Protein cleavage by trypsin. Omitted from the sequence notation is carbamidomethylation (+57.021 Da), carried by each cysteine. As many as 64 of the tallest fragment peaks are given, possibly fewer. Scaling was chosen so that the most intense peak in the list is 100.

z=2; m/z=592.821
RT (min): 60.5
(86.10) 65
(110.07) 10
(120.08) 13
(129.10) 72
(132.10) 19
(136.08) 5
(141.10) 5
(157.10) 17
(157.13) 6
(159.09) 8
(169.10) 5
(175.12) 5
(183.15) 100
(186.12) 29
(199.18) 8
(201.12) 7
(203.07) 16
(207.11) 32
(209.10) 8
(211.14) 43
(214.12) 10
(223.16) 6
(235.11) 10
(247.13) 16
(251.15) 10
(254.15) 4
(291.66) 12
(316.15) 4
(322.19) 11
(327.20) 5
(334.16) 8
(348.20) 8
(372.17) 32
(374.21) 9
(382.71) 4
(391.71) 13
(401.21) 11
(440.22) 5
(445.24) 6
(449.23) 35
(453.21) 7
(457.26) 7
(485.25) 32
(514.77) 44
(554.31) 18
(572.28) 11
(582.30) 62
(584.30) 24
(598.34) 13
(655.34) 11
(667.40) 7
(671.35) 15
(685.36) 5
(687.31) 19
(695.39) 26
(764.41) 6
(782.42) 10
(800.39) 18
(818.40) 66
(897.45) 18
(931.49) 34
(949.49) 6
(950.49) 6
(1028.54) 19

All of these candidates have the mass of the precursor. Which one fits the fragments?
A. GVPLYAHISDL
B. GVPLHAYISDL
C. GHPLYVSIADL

GVPLYAHISDL, candidate A. Matching the b and y ions to the spectrum gives 11 for A, 9 for B and 2 for C.

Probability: 0.99
Annotated peaks: y1 132.10 | y2 247.13 | y3 334.16 | y5 584.30 | y6 655.34 | y7 818.40 | y8 931.49 | y9 1028.54 | y9^2 514.77 | b2 157.10 | b3 254.15 | y3-H2O 316.15 | y7-H2O 800.39 | a2 129.10 | internal-AHI 322.19 | internal-YAH 372.17 | internal-PLY 374.21 | internal-PLYA 445.24 | internal-HISD 453.21 | internal-LYAH 485.25 | internal-PLYAH 582.30 | internal-PLYAHI 695.39 | immonium L/I 86.10 | immonium H 110.07 | immonium Y 136.08